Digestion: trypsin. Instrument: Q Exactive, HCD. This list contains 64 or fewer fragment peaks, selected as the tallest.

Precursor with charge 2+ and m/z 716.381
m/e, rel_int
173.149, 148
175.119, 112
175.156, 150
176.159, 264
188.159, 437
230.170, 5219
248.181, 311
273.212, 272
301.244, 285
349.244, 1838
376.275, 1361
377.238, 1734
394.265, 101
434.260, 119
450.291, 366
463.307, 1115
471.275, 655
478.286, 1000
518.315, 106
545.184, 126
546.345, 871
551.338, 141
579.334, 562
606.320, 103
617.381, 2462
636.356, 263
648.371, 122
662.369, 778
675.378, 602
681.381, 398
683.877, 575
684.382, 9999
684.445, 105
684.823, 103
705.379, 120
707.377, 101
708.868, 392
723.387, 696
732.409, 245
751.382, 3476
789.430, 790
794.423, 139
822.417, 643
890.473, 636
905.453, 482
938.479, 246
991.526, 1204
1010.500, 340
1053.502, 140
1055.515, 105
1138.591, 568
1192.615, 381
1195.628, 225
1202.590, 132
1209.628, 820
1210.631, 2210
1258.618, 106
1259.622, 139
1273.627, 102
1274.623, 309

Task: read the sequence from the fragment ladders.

For the precursor at m/z 716.381 in charge state 2+, the neutral mass is 1430.747 Da.

From a start of water plus a proton (19.018), the y ions read from the C-terminal end:
y1 376.275: +357.257 = K(+229.16)
y2 463.307: +87.032 = S
y4 681.381: +218.074 = a gap consistent with A + M(+15.99), or M + S
y(n) 1055.515: +374.134 = a stretch that the mass alone does not identify
Gap from the last y ion to MH+: 376.24 = F with the terminal +229.16

Beginning at a proton (1.007), read the b ions from the N-terminus:
b1 377.238: +376.231 = F with the terminal +229.16
b2 478.286: +101.048 = T
b3 579.334: +101.048 = T
b4 636.356: +57.022 = G
b5 751.382: +115.026 = D
b6 822.417: +71.035 = A
MH+ less water exceeds the last b ion by 591.33, corresponding to a stretch that the mass alone does not identify

Joining the ladders at b 822.417 and y 463.307: 147.04 = M(+15.99)

The matched peptide reads (tmt)-FTTGDAM(ox)SK(tmt) and has a calculated mass of 1430.748 Da.

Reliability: 0.99
Ions assigned: 230.17 intact tag, 349.24 a1, 376.28 y1, 377.24 b1, 450.29 a2, 463.31 y2, 478.29 b2, 546.35 y3-64, 551.34 a3, 579.33 b3, 617.38 y4-64, 636.36 b4, 681.38 y4, 684.38 p-64^2, 707.38 p-18^2, 723.39 a5, 732.41 y5-64, 751.38 b5, 789.43 y6-64, 794.42 a6, 822.42 b6, 890.47 y7-64, 905.45 b7-64, 991.53 y8-64, 1055.52 y8